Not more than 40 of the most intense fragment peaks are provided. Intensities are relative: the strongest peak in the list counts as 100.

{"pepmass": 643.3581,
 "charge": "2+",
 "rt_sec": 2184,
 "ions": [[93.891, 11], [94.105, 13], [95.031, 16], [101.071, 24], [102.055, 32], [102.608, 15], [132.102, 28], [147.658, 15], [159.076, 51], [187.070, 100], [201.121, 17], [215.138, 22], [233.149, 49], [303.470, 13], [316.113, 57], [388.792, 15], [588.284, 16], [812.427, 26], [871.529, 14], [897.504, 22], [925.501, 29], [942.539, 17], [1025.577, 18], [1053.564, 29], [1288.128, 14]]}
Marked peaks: 132.102 [y1+ +L]; 233.149 [y2+ +T]; 871.529 [y7+]; 187.070 [b2+ +GE]; 316.113 [b3+ +E]; 812.427 [b7+]; 925.501 [b8+ +L]; 1053.564 [b9+ +Q]; 215.138 [y2-H2O+]; 159.076 [a2+]; 101.071 [imm Q]; 102.055 [imm E]
Potential peptides:
1) GEEVLRQLQTL: near certain
Chemical formula: C55H96N16O19
Monoisotopic mass: 1284.7038 Da
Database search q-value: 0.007
Source protein: 5'-3' exonuclease PLD3 (PLD3, Q8IV08)
Residues: 144-154
Protein's organism: Homo sapiens
Observed mass: 1284.702 Da
Order not shown by the fragments: G1-E2, L5-Q7

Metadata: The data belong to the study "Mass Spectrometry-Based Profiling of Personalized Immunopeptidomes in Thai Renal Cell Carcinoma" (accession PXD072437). Sample: Homo sapiens. Sample conditions: material: kidney tumour tissue; clinical group: renal cell carcinoma; extract: HLA class I immunopeptides (W6/32 immunoprecipitation); fraction: 5. Sample preparation did not include digestion with a protease. Tandem mass spectra were obtained on Q Exactive HF.